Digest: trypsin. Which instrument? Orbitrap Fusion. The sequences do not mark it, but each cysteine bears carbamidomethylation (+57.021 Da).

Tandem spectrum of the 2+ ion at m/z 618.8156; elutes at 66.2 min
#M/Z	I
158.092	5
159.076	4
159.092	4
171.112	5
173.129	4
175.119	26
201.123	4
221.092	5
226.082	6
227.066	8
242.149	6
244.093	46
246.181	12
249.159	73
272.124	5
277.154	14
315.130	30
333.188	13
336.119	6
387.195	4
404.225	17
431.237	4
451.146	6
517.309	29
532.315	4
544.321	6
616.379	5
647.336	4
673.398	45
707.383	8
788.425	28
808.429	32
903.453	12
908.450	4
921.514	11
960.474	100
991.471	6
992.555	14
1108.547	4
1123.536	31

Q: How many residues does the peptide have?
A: 12 amino acid residues.

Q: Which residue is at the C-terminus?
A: R (arginine).

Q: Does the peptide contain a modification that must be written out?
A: No modifications to list.

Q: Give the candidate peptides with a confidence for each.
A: IYGDDGVLAGTR
ID confidence: very high, 99%
Competing matches: n/a

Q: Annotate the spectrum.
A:
  960.474 y10
  249.159 a2
  673.398 y7
  1123.536 y11
  517.309 y5
  788.425 y8
  175.119 y1
  404.225 y4
  277.154 b2
  333.188 y3
  903.453 y9
  336.119 YGD internal
  242.149 LAG internal
  451.146 YGDD internal
  221.092 YG internal
  158.092 y1-NH3
  272.124 DGV internal
  616.379 y6
  159.076 GT internal
  387.195 y4-NH3
Probable co-eluting peptide: DQAITYLQQR [z=2] - b2 244.093, b3 315.130, y3 431.237, y4 544.321, y5 707.383, y6 808.429, y7 921.514, y8 992.555